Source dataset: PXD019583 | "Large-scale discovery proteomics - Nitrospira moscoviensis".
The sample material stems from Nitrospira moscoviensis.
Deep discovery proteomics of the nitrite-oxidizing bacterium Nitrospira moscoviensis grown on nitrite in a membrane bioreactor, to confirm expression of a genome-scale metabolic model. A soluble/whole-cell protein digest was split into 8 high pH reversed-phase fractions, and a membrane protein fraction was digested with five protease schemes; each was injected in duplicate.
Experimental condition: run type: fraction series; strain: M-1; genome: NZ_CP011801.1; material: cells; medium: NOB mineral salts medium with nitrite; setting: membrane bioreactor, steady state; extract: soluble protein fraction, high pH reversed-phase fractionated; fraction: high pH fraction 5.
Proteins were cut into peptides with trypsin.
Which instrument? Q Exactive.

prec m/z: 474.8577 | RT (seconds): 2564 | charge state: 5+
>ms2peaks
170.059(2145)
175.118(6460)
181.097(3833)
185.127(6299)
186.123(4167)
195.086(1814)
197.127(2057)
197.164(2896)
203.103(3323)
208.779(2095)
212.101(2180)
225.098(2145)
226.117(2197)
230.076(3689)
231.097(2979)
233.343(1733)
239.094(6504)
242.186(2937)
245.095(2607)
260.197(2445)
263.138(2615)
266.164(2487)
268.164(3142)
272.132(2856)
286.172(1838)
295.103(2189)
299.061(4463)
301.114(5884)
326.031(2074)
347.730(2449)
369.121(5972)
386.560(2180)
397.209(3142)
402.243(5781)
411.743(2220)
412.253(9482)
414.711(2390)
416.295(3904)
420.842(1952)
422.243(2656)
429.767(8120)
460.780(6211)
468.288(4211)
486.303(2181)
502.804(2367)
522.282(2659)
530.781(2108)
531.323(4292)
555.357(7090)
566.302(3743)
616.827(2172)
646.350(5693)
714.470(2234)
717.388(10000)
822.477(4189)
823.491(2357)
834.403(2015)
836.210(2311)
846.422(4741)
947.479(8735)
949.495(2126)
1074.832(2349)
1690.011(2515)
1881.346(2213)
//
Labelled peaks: {"260.20": "y2", "416.30": "y3", "531.32": "y4", "266.16": "y4++", "646.35": "y5", "717.39": "y6", "846.42": "y7", "947.48": "y8", "530.78": "y9++", "566.30": "y10++", "616.83": "y11++", "242.19": "b2", "347.73": "b7++", "823.49": "b8", "412.25": "b8++", "460.78": "b9++", "414.71": "y7-H2O++", "268.16": "int. PAV", "397.21": "int. PAVE"}
Candidates:
1. KIGKPAVEPM[Oxidation]ATALTEADDRLK, 0.99
Modified residues: oxidation on M10 | Chemical formula: C102H176N28O34S | Explained intensity: 36% | Bonds covered: 14 of 21 | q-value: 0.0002 | Protein: HEAT repeat domain-containing protein (NITMOv2_4495, A0A0K2GJ17) | Location: 186-207 | Species: Nitrospira moscoviensis | Measured neutral mass: 2369.252 Da | Residues whose order the peaks leave open: K1-I2, G3-V7, M10-A11, L21-K22